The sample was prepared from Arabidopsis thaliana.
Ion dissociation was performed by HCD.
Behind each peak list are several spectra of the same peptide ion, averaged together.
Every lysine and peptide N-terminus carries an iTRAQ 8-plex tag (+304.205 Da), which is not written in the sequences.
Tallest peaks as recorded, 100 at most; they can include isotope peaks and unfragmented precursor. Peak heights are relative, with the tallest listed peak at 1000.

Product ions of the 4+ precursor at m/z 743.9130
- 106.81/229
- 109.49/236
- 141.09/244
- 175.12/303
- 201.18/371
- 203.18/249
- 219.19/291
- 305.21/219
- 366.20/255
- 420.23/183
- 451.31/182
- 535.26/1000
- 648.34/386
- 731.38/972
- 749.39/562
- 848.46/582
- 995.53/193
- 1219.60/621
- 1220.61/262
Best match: DDITVFAALAKPPTSQYVNASR
Confidence in the match: fairly confident
Close rivals: nothing close
Mods: only the fixed ones; Chemical formula: C119[13C]14H214N34[15N]2O40; Calculated monoisotopic mass: 2971.6228 Da; Share of listed intensity explained: 72%; Protein match: Elongation factor 1-delta 1 (At1g30230, P48006)
Annotated peaks: b(2)+ at 535.26, b(4)-H2O+ at 731.38, y(11)+ at 1219.60, b(5)+ at 848.46, b(4)+ at 749.39, b(3)+ at 648.34, y(1)+ at 175.12, y(11)+ 13C at 1220.61, cleaved tag at 305.21, b(6)+ at 995.53, b(1)+ at 420.23